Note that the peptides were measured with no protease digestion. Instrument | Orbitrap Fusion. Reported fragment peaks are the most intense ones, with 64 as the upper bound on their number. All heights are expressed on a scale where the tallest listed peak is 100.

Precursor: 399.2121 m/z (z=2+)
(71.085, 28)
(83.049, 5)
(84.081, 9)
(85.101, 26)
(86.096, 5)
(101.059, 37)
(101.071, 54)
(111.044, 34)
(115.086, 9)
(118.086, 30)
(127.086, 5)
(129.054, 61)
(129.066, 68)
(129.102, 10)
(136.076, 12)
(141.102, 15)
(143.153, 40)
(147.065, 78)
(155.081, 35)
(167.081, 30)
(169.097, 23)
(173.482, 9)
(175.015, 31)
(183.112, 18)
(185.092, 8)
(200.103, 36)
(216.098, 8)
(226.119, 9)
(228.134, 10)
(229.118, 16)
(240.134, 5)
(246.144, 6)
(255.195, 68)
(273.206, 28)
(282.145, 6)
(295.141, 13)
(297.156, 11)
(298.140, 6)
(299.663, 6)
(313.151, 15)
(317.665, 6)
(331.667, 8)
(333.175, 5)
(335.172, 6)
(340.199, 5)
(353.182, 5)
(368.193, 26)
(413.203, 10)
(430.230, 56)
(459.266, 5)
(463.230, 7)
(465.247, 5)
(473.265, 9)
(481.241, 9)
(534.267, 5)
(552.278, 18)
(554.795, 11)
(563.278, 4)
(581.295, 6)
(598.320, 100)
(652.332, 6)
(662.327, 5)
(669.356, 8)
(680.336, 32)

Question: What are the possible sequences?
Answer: GAAPAPSQV (0.99)

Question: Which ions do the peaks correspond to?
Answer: a2 at 101.071; y1 at 118.086; b2 at 129.066; b3 at 200.103; y2-H2O at 228.134; y2-NH3 at 229.118; int AAP at 240.134; y2 at 246.144; int PSQ-H2O at 295.141; b4 at 297.156; int PSQ at 313.151; y3 at 333.175; a5 at 340.199; int PAPS at 353.182; b5 at 368.193; y4-NH3 at 413.203; y4 at 430.230; b6 at 465.247; int PAPSQ at 481.241; b7-H2O at 534.267; b7 at 552.278; y6-NH3 at 581.295; y6 at 598.320; y7-NH3 at 652.332; b8-H2O at 662.327; y7 at 669.356; b8 at 680.336